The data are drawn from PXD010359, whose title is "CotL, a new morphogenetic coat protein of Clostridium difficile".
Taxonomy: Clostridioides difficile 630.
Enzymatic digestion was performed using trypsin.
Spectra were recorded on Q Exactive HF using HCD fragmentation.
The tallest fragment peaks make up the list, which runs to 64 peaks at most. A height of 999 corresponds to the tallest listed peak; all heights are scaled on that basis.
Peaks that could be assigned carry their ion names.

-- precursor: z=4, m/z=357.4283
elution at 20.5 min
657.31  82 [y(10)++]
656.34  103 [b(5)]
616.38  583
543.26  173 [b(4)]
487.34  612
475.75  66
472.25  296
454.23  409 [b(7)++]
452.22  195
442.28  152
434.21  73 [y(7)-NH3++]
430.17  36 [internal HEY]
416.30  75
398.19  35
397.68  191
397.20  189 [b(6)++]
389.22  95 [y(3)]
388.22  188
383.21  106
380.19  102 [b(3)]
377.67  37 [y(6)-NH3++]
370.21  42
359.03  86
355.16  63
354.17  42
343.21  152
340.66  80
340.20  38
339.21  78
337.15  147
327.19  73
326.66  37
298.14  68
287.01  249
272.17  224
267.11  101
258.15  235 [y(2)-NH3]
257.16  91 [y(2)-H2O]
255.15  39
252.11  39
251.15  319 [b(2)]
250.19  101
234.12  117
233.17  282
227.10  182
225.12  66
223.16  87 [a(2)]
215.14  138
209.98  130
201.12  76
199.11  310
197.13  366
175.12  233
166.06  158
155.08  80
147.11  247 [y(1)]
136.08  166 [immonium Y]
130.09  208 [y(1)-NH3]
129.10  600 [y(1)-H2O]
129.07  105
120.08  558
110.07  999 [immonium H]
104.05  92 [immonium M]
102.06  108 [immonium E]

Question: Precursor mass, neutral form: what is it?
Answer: M = (m/z − 1.00728) × 4 = 1425.684 Da.

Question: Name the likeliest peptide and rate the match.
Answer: IHEYLHNMNQK - 99%